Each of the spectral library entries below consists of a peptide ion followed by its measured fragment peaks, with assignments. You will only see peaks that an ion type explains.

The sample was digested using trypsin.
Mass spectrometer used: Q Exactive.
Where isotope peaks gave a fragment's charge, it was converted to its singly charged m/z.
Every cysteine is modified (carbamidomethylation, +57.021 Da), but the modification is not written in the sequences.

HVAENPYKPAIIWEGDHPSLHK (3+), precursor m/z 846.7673
110.071[100] "immonium H"
129.102[55] "y1-H2O"
130.086[6] "y1-NH3"
136.075[5] "immonium Y"
141.102[14] "int. PA-CO"
147.112[9] "y1"
169.096[37] "int. PA"
209.139[92] "a2"
233.128[10] "int. PY-CO"
237.134[79] "b2"
261.122[10] "int. PY"
266.160[8] "y2-H2O"
282.180[32] "int. PAI"
284.171[10] "y2"
290.160[19] "b3-H2O"
308.170[7] "b3"
315.129[6] "int. AEN"
389.215[9] "int. PYK"
410.273[7] "int. KPAI"
437.213[16] "b4"
551.254[55] "b5"
581.336[27] "y5"
670.389[6] "int. PYKPAI"
718.396[19] "y6"
811.365[24] "b7"
890.432[13] "y8"
939.456[10] "b8"
1019.486[8] "y9"
1205.564[19] "y10"
1318.637[8] "y11"
1599.802[31] "y14"
Probability: 99%

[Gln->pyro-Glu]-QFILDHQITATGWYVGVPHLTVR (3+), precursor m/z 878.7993
110.071[10] "immonium H"
136.076[40] "immonium Y"
159.091[64] "immonium W"
175.118[6] "y1"
216.114[3] "int. GW-CO"
235.120[13] "int. PH"
235.144[6] "int. YV-CO"
244.108[6] "int. GW"
263.138[3] "int. YV"
320.160[5] "int. YVG"
375.232[5] "y3"
488.317[10] "y4"
617.320[2] "b11-H2O^2+"
625.376[14] "y5"
705.409[3] "y6-NH3"
722.429[100] "y6"
737.362[3] "b6"
821.500[5] "y7"
865.417[10] "b7"
977.585[14] "y9"
1061.539[3] "b9-H2O"
1079.555[6] "b9"
1132.582[2] "b10-H2O"
1140.651[12] "y10"
1150.579[4] "b10"
1290.647[9] "b12-H2O"
1308.661[6] "b12"
Probability: 99%

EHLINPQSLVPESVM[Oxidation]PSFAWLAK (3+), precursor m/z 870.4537
110.072[8] "immonium H"
120.081[16] "immonium F"
129.102[16] "y1-H2O"
130.086[9] "y1-NH3"
147.112[14] "y1"
159.091[12] "immonium W"
199.107[16] "int. PE-CO"
201.122[11] "y2-NH3"
216.097[8] "int. QS"
218.149[12] "y2"
226.118[20] "int. PQ"
227.102[23] "int. PE"
249.098[13] "b2-H2O"
267.108[21] "b2"
296.124[21] "int. PES-H2O"
314.132[22] "int. PES"
362.180[8] "b3-H2O"
380.191[35] "b3"
560.240[8] "int. PESVM[Oxidation]"
589.305[12] "b5-H2O"
607.317[46] "b5"
832.428[12] "b7"
901.450[100] "b8-H2O"
919.460[26] "b8"
919.495[67] "y8"
1002.532[12] "y9-CH4SO"
1014.532[17] "b9-H2O"
1032.541[10] "b9"
1066.536[8] "y9"
1131.611[31] "b10"
1478.731[32] "y13"
Probability: 99%

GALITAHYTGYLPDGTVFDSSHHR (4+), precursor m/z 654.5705
101.071[11] "a2"
110.071[21] "immonium H"
120.080[18] "immonium F"
129.065[8] "b2"
136.075[42] "immonium Y"
175.118[19] "y1"
185.092[7] "int. PD-CO"
201.122[8] "int. TV"
213.086[14] "int. PD"
242.148[16] "b3"
270.107[12] "int. PDG"
371.156[12] "int. PDGT"
449.235[6] "y3"
536.264[6] "y4"
623.297[31] "y5"
738.323[25] "y6"
885.391[61] "y7"
984.457[15] "y8"
1124.513[5] "y10-H2O"
1142.529[23] "y10"
1148.564[16] "b11"
1257.555[16] "y11"
1354.608[100] "y12"
Probability: 99%